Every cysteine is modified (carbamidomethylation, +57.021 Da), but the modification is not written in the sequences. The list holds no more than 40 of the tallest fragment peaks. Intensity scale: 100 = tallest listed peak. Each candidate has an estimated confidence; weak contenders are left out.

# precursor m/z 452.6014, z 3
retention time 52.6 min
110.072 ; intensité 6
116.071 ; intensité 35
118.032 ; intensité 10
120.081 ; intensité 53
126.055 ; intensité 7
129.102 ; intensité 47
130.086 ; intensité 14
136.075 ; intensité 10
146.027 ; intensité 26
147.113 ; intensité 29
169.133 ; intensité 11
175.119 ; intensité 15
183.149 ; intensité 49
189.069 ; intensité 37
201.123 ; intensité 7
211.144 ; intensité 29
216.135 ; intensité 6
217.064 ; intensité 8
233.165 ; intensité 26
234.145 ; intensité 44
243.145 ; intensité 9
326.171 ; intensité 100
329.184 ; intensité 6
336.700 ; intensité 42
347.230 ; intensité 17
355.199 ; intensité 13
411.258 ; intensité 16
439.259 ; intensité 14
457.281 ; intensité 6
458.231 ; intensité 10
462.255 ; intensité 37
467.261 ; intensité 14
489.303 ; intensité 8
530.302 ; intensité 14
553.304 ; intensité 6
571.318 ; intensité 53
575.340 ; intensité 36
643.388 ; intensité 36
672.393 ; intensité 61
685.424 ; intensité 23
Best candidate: NKLTGGIPLDISK
Confidence: 0.99
Lower-ranked matches: none in contention
Formula: C60H106N16O19 | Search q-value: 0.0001 | Measured neutral mass: 1354.782 Da
Peak identities:
147.113,y1 +K
234.145,y2 +S
347.230,y3 +I
462.255,y4 +D
575.340,y5 +L
672.393,y6 +P
336.700,y6^2
243.145,b2 +NK
457.281,b4 +LT
571.318,b6 +GG
129.102,y1-18
130.086,y1-17
216.135,y2-18
553.304,b6-18
326.171,int PLD
329.184,int LTGG
439.259,int IPLD

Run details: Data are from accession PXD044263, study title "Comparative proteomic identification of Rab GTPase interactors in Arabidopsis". Source species: Arabidopsis thaliana. Enzyme: trypsin. The mass spectrometer used for acquisition was Q Exactive.